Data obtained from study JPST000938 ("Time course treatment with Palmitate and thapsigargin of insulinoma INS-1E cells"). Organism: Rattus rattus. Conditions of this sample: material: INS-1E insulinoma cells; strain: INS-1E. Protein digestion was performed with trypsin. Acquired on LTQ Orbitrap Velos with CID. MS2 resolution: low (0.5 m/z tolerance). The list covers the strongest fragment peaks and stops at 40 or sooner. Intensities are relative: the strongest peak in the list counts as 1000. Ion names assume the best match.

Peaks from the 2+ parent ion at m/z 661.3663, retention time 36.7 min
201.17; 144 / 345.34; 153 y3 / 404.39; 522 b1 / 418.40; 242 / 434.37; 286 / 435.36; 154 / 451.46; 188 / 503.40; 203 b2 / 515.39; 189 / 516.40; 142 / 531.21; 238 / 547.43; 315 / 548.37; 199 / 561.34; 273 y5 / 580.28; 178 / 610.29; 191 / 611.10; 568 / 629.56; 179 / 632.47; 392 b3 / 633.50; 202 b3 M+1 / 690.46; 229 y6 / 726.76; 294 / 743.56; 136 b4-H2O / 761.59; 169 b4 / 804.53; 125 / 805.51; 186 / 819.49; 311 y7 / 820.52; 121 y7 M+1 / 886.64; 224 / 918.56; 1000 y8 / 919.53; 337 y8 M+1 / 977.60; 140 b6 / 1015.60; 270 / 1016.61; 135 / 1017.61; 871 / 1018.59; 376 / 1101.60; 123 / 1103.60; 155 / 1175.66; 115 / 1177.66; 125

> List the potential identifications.
(itraq8)-VVEESELGR
Estimated confidence: high

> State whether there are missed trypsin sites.
No, none.